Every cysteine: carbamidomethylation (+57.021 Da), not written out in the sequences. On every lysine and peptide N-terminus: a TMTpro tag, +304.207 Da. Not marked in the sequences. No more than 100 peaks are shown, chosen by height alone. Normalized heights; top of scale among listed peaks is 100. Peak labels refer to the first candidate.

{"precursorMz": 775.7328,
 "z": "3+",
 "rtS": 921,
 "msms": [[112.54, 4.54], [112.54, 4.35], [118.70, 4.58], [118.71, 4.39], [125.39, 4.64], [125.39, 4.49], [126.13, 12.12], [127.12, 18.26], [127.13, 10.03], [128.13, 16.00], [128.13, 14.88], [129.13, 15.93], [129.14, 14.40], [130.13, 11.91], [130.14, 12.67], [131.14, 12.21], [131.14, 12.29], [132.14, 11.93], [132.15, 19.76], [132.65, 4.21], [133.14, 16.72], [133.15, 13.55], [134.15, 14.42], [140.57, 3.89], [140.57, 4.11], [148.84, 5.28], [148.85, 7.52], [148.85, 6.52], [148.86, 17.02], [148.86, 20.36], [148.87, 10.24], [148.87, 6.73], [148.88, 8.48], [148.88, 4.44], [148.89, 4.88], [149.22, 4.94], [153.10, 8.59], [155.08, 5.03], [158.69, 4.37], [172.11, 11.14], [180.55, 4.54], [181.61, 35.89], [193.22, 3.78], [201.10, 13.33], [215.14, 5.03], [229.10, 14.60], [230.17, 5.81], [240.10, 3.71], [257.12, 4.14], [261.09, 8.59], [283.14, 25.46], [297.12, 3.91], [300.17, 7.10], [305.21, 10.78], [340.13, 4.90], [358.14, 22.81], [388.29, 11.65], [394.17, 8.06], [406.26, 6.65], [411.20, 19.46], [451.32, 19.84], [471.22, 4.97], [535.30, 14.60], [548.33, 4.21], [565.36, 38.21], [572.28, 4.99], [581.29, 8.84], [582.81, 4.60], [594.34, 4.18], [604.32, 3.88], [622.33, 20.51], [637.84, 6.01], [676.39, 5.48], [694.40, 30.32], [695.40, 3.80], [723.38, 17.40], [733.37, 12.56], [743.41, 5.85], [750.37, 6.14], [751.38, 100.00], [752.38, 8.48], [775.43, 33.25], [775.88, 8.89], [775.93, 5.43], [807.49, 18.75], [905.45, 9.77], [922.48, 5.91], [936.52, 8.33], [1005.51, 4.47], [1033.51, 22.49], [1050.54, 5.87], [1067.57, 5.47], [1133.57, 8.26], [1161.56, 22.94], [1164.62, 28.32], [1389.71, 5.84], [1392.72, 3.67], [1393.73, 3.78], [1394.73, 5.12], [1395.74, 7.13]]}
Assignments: 451.32 -> y1; 565.36 -> y2; 694.40 -> y3; 807.49 -> y4; 936.52 -> y5; 1067.57 -> y6; 1164.62 -> y7; 582.81 -> y7++; 406.26 -> b1; 535.30 -> b2; 622.33 -> b3; 751.38 -> b4; 905.45 -> b6; 1033.51 -> b7; 1161.56 -> b8; 548.33 -> y2-NH3; 676.39 -> y3-H2O; 1050.54 -> y6-NH3; 637.84 -> y8-H2O++; 604.32 -> b3-H2O; 733.37 -> b4-H2O; 594.34 -> a3; 723.38 -> a4; 1005.51 -> a7; 1133.57 -> a8; 155.08 -> internal PG; 201.10 -> internal PM-CO; 229.10 -> internal PM; 257.12 -> internal QQ; 261.09 -> internal ME; 283.14 -> internal PGQ; 340.13 -> internal PME-H2O; 358.14 -> internal PME; 411.20 -> internal PGQQ; 471.22 -> internal PMEL; 305.21 -> cleaved tag; 126.13 -> reporter ion; 127.12 -> reporter ion; 127.13 -> reporter ion; 128.13 -> reporter ion; 128.13 -> reporter ion; 129.13 -> reporter ion; 129.14 -> reporter ion; 130.13 -> reporter ion; 130.14 -> reporter ion; 131.14 -> reporter ion; 131.14 -> reporter ion; 132.14 -> reporter ion; 132.15 -> reporter ion; 133.14 -> reporter ion; 133.15 -> reporter ion; 134.15 -> reporter ion; 695.40 -> y3 isotope; 752.38 -> b4 isotope
Peptide call: TESEPGQQPMELENK [99%]
Cleavages seen: 13 of 14 | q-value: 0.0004 | From protein: FAST kinase domain-containing protein 5, mitochondrial (FASTKD5, Q7L8L6) | Observed mass: 2324.177 Da | Order not fixed by the main ion series: P5-G6

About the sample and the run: The biological material was derived from Homo sapiens. Conditions of this sample: material: Merkel cell carcinoma cells. The digesting enzyme was trypsin. The instrument in this experiment was Orbitrap Eclipse; ions were fragmented by HCD.